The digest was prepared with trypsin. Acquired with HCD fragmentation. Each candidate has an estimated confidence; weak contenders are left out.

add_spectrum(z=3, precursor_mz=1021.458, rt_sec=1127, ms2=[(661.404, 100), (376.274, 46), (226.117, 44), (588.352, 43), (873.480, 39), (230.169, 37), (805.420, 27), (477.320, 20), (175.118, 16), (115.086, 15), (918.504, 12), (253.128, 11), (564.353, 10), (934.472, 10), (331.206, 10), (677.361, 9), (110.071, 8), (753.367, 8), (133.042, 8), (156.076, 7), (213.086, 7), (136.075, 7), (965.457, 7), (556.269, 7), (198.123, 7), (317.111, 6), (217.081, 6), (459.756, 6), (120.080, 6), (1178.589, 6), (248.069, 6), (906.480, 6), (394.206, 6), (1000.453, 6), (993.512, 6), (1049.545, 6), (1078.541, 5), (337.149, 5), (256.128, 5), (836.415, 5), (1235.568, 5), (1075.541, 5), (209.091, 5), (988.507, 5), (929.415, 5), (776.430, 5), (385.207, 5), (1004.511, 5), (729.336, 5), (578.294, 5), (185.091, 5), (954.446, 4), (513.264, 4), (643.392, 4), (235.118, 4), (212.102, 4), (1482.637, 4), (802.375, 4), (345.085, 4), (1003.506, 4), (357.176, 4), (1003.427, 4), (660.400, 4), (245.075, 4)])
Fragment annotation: 376.27: y1 +K[+229.1629]; 477.32: y2 +T; 564.35: y3 +S; 661.40: y4 +P; 331.21: y4 2+; 776.43: y5 +D; 873.48: y6 +P; 988.51: y7 +D; 1075.54: y8 +S; 1235.57: y9 +C[+57.0215]; 1482.64: y11 +SC[+57.0215]; 643.39: y4-H2O; 256.13: PAS internal; 385.21: EAAL internal; 394.21: PQPA internal; 513.26: PASSGL internal; 133.04: C(cam) immonium; 230.17: tag ion
Shortlist:
1. [+42.0106]-AEPQPASSGLTDEAALSC[+57.0215]C[+57.0215]SDPDPSTK[+229.1629] (prob. 90%)
Theoretical neutral mass: 3061.3695 Da; Matched intensity: 45%; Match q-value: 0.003; Measured neutral mass: 3061.352 Da; Residues the ladder does not order: A1-L16, S17-C18
Probable second peptide in the scan: [+229.1629]-SSSSVQLMESSESTNTTIEDEDTK[+229.1629] (3+), giving 578.29: b4; 677.36: b5; 805.42: b6; 836.42: y5; 918.50: b7; 965.46: y6; 1049.55: b8; 1078.54: y7; 1178.59: b9